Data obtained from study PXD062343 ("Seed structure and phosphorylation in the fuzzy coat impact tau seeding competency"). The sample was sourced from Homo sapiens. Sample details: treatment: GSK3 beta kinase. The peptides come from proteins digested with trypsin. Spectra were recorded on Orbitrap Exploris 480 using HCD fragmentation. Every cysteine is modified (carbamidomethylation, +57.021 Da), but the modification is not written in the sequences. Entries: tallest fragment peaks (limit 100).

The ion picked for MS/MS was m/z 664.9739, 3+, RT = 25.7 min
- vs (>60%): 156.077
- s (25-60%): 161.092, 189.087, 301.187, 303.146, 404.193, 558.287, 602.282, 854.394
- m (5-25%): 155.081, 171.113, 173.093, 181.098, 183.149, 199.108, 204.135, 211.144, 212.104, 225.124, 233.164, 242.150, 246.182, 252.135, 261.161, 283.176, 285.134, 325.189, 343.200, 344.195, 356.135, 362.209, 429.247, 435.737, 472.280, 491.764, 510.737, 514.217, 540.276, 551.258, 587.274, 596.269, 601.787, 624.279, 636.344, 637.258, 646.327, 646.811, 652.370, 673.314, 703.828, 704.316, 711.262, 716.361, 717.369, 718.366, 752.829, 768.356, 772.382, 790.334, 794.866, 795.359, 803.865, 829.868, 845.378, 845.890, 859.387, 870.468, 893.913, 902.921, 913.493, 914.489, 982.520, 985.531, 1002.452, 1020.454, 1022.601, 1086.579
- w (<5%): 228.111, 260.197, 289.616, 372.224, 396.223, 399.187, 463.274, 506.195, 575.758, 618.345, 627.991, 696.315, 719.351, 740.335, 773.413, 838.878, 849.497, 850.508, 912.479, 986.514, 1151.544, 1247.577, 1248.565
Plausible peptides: {"STPTAEDVTAPLVDEGAPGK and a calcium ion in place of two protons (+37.947 Da), position not fixed by the fragments": 0.90}
Protein: Microtubule-associated protein tau (MAPT, P10636) | Taxon: Homo sapiens | Neutral mass: 1991.900 Da
Identified fragments: [(301.19, "y(3)"), (161.09, "a(2)"), (558.29, "y(6)"), (602.28, "y(18) 3+"), (189.09, "b(2)"), (854.39, "y(17) 2+"), (803.87, "y(16) 2+"), (902.92, "y(18) 2+"), (673.31, "y(7)"), (845.38, "y(17)-H2O 2+"), (587.27, "b(6)"), (540.28, "y(6)-H2O"), (772.38, "y(8)"), (893.91, "y(18)-H2O 2+"), (703.83, "y(14) 2+"), (429.25, "y(5)"), (204.14, "y(2)"), (845.89, "y(17)-NH3 2+"), (795.36, "y(16)-NH3 2+"), (768.36, "y(15) 2+"), (982.52, "y(10)"), (794.87, "y(16)-H2O 2+"), (491.76, "y(10) 2+"), (283.18, "y(3)-H2O"), (399.19, "int. PTAE"), (372.22, "y(4)"), (618.35, "y(13)-H2O 2+")]